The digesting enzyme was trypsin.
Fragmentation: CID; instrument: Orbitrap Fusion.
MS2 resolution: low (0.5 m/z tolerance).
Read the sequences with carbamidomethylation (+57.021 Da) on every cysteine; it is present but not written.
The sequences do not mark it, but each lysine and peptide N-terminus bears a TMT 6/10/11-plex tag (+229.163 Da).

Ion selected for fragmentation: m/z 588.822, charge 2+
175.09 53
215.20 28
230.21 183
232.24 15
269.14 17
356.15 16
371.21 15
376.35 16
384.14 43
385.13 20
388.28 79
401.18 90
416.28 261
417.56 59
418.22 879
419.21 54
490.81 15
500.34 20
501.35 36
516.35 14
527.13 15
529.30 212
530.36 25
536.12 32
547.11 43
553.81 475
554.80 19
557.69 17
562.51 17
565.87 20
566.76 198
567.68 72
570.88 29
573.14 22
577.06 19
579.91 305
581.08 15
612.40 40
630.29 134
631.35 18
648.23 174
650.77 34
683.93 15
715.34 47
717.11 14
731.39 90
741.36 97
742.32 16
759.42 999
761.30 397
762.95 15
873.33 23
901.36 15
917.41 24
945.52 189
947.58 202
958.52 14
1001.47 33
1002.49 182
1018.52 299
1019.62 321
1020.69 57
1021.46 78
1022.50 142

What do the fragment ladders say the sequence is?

Precursor m/z = 588.822, charge = 2+, neutral mass = 1175.629 Da.

y ladder as read from the C-terminus, with water plus a proton (19.018) as the base:
y1 175.09: +156.07 = R
y3 418.22: +243.13 = a gap (could be D + Q, or E + N, or G + W, or R + S, in either order)
y4 547.11: +128.89 = E
y5 648.23: +101.12 = T
y6 761.30: +113.07 = L/I
Last y -> MH+ (whole peptide): 415.34 = W with the terminal +229.16

b-ion ladder, read starting at the N-terminus, from a single proton (1.007):
b1 416.28: +415.27 = W with the terminal +229.16
b2 529.30: +113.02 = L/I
b4 759.42: +230.12 = a gap (could be D + D, or E + T, or M + V, in either order)
b5 945.52: +186.10 = W
b6 1002.49: +56.97 = G
Beyond the last b ion, up to the whole peptide (MH+, less water): 156.14 = R

The peptide WITEWGR is the match, with a theoretical mass of 1175.629 Da. The mass differences alone cannot distinguish L from I.

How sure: 0.99
Fragment matches: y1 (175.09), y2-NH3 (215.20), a1 (388.28), y3-NH3 (401.18), b1 (416.28), y3 (418.22), y3 13C (419.21), a2 (501.35), b2 (529.30), b2 13C (530.36), y4 (547.11), p-H2O²⁺ (579.91), b3-H2O (612.40), b3 or y5-H2O (630.29), y5 (648.23), a4 (731.39), b4-H2O (741.36), b4-H2O 13C (742.32), b4 (759.42), y6 (761.30), a5 (917.41), b5 (945.52), b6 (1002.49)